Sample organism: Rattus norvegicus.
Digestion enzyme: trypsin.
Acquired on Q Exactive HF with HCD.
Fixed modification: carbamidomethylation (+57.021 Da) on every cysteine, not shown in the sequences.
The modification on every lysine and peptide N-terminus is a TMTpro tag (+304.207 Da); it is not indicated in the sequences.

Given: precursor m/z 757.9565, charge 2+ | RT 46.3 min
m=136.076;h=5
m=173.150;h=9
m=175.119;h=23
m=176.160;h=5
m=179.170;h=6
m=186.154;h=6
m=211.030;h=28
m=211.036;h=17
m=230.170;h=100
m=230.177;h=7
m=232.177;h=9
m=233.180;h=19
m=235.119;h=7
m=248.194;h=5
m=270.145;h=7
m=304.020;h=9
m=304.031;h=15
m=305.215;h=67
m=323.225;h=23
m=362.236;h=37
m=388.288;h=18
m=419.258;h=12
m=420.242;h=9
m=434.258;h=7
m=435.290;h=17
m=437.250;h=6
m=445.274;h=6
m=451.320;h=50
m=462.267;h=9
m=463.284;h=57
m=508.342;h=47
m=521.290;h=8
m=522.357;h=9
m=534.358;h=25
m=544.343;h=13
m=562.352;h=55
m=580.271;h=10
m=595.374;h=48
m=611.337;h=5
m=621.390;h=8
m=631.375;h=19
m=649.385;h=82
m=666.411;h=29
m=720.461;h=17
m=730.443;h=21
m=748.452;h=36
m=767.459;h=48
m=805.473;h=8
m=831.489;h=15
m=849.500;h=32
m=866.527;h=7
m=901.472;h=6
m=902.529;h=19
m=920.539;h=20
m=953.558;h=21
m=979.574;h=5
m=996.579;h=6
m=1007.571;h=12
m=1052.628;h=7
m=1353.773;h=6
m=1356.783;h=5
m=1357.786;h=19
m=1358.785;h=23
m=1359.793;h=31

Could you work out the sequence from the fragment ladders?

Neutral precursor mass: 1513.898 Da, from m/z 757.9565 at charge 2+.

y fragments, read from the C-terminus, starting with one water and one proton (19.018):
y1 451.320: +432.302 = K(+304.21)
y2 508.342: +57.022 = G
y3 595.374: +87.032 = S
y4 666.411: +71.037 = A
y5 767.459: +101.048 = T
y6 866.527: +99.068 = V
y7 953.558: +87.031 = S
y8 1052.628: +99.070 = V
From: last y ion; to: whole peptide (MH+); difference: 462.28 = tentatively A + S, or G + T, after taking off the terminal +304.21, order unknown

b ladder as read from the N-terminus, with a proton (1.007) as the base:
b1 362.236: +361.229 = G with the terminal +304.21
b2 463.284: +101.048 = T
b3 562.352: +99.068 = V
b4 649.385: +87.033 = S
b5 748.452: +99.067 = V
b6 849.500: +101.048 = T
b7 920.539: +71.039 = A
b8 1007.571: +87.032 = S
Delta (MH+ - H2O - last b): 489.32 = tentatively G + K(+304.21), order unknown

The match is the peptide GTVSVTASGK. Its calculated mass is 1513.896 Da.

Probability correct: 0.99
Matched peaks:
305.215  cleaved tag
362.236  b1
435.290  a2
445.274  b2-18
451.320  y1
463.284  b2
508.342  y2
534.358  a3
544.343  b3-18
562.352  b3
595.374  y3
621.390  a4
631.375  b4-18
649.385  b4
666.411  y4
720.461  a5
730.443  b5-18
748.452  b5
767.459  y5
831.489  b6-18
849.500  b6
866.527  y6
902.529  b7-18
920.539  b7
953.558  y7
979.574  a8
1007.571  b8
1052.628  y8